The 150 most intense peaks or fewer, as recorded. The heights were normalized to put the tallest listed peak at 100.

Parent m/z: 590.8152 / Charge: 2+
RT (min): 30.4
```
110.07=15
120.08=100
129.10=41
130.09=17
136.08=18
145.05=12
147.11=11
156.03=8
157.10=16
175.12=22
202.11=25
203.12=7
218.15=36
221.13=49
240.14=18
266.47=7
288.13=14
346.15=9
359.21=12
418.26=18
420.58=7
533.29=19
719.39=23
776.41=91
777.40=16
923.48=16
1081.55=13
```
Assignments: 147.11 -> y1 +K; 218.15 -> y2 +A; 418.26 -> y4 +SL; 533.29 -> y5 +D; 719.39 -> y7 +SV; 776.41 -> y8 +G; 923.48 -> y9 +F; 1081.55 -> y11 +GT; 157.10 -> b2 +VG; 130.09 -> y1-NH3; 240.14 -> b3-H2O; 129.10 -> a2; 120.08 -> imm. F
Sequences that fit:
* VGTFGSVDSLAK (confidence 99%)
Modified residues: none | Explained intensity: 65% | Bonds covered: 9 of 11 | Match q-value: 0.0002 | Source protein: Bacteriochlorophyll synthase, 43 kDa subunit (PF0454, Q8U3L2) | Residues: 203-214

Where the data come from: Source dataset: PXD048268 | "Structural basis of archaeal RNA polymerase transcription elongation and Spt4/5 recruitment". Biological source: Pyrococcus furiosus. The peptides come from proteins digested with trypsin. The experiment used Q Exactive HF as its mass spectrometer.